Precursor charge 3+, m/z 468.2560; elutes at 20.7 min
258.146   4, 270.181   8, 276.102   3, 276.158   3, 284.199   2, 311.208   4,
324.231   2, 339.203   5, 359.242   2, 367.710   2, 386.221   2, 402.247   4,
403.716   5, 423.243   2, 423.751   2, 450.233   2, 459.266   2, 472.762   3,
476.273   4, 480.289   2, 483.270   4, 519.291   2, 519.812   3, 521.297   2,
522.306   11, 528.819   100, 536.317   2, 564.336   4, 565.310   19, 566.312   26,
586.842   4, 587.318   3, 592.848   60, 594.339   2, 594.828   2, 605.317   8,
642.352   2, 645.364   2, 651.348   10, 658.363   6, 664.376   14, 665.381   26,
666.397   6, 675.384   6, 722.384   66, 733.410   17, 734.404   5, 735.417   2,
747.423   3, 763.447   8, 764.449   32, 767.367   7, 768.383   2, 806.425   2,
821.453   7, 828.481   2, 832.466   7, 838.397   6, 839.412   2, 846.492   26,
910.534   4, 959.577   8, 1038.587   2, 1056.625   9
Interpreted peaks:
276.158 y2
476.273 y4
605.317 y5
733.410 y6
846.492 y7
423.751 y7^2+
959.577 y8
480.289 y8^2+
1056.625 y9
528.819 y9^2+
564.336 y10^2+
592.848 y11^2+
658.363 y12^2+
276.102 b3
258.146 y2-H2O
828.481 y7-H2O
519.812 y9-H2O^2+
339.203 int(GAPI)
Best hit: SMGAPIIKESLEK
Confidence in the match: fairly high, 90%
PTMs: none | Molecular formula: C61H107N15O20S | Calculated monoisotopic mass: 1401.7538 Da | Precursor error: -5.4 ppm | Explained intensity: 44% | Backbone bonds with an ion: 10 of 12 | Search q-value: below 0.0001 | Protein: Tetratricopeptide repeat protein (MXAN_4208, Q1D4P0)
Apparently also in the isolation window: AVVVYLNR/2 at m/z 467.28, with b3 270.181, y3 402.247, y4 565.310, y5 664.376, y6 763.447

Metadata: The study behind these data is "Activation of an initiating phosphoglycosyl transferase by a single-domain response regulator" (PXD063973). The sample comes from Myxococcus xanthus DK 1622. Conditions of this sample: strain: DK1622 background; material: cells. Cleaved with trypsin. Peptides were fragmented with HCD and the spectra were recorded on Orbitrap Exploris 480.